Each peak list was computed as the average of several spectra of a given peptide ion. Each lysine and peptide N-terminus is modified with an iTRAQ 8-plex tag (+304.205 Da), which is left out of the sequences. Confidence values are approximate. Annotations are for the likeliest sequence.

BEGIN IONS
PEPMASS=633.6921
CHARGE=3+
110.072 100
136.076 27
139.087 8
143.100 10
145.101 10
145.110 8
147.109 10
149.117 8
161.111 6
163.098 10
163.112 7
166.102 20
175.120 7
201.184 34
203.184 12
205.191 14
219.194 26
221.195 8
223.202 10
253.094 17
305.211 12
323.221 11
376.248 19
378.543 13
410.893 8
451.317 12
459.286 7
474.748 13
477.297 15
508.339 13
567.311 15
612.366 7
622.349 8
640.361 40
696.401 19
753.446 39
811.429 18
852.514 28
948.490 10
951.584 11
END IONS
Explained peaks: H immonium 110.072; Y immonium 136.076; internal-HD 253.094; cleaved tag 305.211; b1 376.248; y1 451.317; b2-H2O 459.286; y6^2+ 474.748; b2 477.297; y2 508.339; a3 612.366; b3-H2O 622.349; b3 640.361; y4 696.401; b4 753.446; y5 811.429; b5 852.514; y6 948.490; b6 951.584
Peptide call: ATYIVVHDGMGK (confidence 99%)
Modifications: only the fixed ones
Molecular formula: C71[13C]14H139N21[15N]2O23S
Theoretical neutral mass: 1898.0545 Da
Matched intensity: 62%
Bonds covered: 10 of 11
Species: Escherichia coli

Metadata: Sample species: Escherichia coli. Ion dissociation was performed by HCD.